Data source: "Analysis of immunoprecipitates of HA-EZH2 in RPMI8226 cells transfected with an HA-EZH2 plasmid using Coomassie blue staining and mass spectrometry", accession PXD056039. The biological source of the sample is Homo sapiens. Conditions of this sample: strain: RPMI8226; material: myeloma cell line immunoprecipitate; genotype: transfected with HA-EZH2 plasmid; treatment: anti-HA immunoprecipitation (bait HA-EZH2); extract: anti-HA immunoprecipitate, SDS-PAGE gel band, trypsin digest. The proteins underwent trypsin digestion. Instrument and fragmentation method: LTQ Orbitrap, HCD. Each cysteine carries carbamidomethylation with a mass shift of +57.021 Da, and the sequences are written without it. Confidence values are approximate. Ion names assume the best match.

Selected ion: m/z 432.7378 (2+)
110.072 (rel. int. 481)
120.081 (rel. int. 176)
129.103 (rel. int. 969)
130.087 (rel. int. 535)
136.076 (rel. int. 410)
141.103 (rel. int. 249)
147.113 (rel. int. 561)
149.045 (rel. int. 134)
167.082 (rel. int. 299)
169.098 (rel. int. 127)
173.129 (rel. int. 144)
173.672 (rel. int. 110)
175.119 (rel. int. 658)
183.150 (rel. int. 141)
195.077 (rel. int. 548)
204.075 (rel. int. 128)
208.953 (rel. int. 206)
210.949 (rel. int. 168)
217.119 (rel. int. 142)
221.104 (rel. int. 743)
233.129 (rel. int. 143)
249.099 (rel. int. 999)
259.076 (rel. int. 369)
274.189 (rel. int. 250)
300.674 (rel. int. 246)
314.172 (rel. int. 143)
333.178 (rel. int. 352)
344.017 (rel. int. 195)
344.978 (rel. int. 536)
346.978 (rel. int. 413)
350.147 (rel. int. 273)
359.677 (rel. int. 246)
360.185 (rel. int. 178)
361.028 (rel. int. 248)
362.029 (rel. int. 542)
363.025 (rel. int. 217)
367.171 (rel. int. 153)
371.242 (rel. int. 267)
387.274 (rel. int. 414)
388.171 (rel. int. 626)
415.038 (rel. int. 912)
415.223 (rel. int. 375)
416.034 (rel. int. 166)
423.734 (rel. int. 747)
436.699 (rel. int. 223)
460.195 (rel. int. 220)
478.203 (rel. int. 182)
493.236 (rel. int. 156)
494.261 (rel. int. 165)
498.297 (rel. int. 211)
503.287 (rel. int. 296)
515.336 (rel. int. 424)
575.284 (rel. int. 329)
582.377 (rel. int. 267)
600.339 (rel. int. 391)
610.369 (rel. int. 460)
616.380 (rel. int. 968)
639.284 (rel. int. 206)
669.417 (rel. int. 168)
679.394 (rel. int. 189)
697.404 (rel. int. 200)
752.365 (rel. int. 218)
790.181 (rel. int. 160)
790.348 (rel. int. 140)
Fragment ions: 175.119 is y1 +R; 274.189 is y2 +V; 387.274 is y3 +I; 515.336 is y4 +Q; 616.380 is y5 +T; 249.099 is b2 +[Gln->pyro-Glu]-QH; 350.147 is b3 +T; 478.203 is b4 +Q; 460.195 is b4-H2O; 221.104 is a2; 423.734 is prec-H2O(2+); 110.072 is imm(H)
First choice: [Gln->pyro-Glu]-QHTQIVR, very strong
PTMs: cyclisation to pyroglutamate on the N-terminus | Chemical formula: C37H61N13O11 | Calculated mass: 863.4613 Da | Intensity explained: 30% | Cleavages seen: 5 of 6 | Protein match: E3 ubiquitin-protein ligase MIB1 (MIB1, Q86YT6) | Organism: Homo sapiens | Neutral mass: 863.461 Da